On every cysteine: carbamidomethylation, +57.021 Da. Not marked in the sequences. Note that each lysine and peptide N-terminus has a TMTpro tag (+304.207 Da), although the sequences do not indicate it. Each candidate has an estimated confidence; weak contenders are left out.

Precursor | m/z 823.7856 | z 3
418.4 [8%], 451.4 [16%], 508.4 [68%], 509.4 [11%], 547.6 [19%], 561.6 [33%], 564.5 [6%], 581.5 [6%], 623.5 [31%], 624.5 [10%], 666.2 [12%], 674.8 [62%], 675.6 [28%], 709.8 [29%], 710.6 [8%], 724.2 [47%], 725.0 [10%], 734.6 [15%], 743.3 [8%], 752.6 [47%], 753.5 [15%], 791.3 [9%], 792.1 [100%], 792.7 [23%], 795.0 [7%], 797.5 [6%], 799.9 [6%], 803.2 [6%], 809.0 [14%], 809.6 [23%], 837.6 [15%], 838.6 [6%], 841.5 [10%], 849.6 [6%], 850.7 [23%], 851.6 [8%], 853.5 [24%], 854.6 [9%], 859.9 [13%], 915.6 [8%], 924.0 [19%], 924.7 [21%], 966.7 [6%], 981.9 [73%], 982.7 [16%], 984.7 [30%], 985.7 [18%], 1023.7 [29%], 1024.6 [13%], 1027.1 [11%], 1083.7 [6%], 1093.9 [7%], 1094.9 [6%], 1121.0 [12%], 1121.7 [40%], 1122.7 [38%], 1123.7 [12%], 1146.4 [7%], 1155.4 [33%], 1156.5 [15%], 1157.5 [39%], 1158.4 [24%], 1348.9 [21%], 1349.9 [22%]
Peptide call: LYGAQFHPEVGLTEN(deam)GK [firm, 99%]
Chemical formula: C100[13C]14H175N23[15N]4O33; Monoisotopic mass: 2468.3197 Da; Precursor error: +6.2 ppm; From protein: GMP synthase [glutamine-hydrolyzing] (GMPS, P49915); Species: Homo sapiens
Annotated peaks:
981.9,b15^2
508.4,y2
674.8,b9^2 or y10^2
752.6,y4 or b11^2
724.2,b10^2
1121.7,b7
561.6,b7^2
623.5,y3
984.7,b6
1023.7,y7
853.5,y5
850.7,b13-18^2
1349.9,y10 iso1
1348.9,y10
924.0,b14^2
985.7,b6 iso1
451.4,y1
837.6,b5
734.6,y11-18^2 or y4-18
809.0,b12^2
859.9,b13^2
1024.6,y7 iso1
509.4,y2 iso1
624.5,y3 iso1
854.6,y5 iso1
418.4,b1
838.6,b5 iso1
564.5,b2-17
581.5,b2

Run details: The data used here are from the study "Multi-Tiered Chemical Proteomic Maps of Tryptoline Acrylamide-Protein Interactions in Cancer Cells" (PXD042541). The origin of the sample is Homo sapiens. Conditions of this sample: strain: Ramos; material: cells. Enzyme: trypsin. Fragmentation type: CID. Fragments were measured at unit resolution, so match them within 0.5 m/z.